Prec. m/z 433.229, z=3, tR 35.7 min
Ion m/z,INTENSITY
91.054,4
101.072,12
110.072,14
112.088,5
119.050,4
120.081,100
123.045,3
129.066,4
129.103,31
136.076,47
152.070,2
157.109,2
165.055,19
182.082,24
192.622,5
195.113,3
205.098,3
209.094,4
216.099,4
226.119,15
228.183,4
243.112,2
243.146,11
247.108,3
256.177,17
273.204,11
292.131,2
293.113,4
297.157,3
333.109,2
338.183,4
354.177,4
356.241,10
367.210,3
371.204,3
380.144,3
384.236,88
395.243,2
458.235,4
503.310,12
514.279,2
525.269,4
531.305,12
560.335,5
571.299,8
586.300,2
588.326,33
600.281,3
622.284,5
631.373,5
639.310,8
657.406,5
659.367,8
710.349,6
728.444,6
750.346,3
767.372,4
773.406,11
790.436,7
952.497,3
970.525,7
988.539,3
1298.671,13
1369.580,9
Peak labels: 120.081 is imm(F) | 384.236 is b3 | 136.076 is imm(Y) | 588.326 is b5 | 182.082 is y1 | 256.177 is b2 | 101.072 is imm(Q) | 503.310 is a4 | 531.305 is b4 | 243.146 is NK internal | 773.406 is b7 | 356.241 is a3 | 639.310 is y5 | 659.367 is b6 | 571.299 is b5-NH3 | 970.525 is b9-H2O | 710.349 is y6 | 622.284 is y5-NH3 | 631.373 is a6 | 560.335 is a5 | 112.088 is imm(R-NH3) | 192.622 is b3++ | 525.269 is y4 | 129.066 is GA internal | 767.372 is y7 | 216.099 is SQ internal | 228.183 is a2 | 458.235 is NKSQ internal | 293.113 is y2-NH3 | 205.098 is FG internal | 380.144 is y3-NH3 | 367.210 is b3-NH3 | 750.346 is y7-NH3 | 988.539 is b9 | 371.204 is GANK internal | 243.112 is GAN internal | 292.131 is y2-H2O | 514.279 is b4-NH3
Sequences that fit:
1. RVQFGANKSQY [99%]
From protein: Ubiquitin-conjugating enzyme E2 Q1 (UBE2Q1, Q7Z7E8)
Protein's organism: Homo sapiens
Order not fixed by the main ion series: R1-V2, K8-S9

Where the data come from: The sample material stems from Homo sapiens. Recorded for this sample: extract: MHC class I immunoprecipitated peptides. These are peptides measured without any protease digest. Spectra from orbitrap.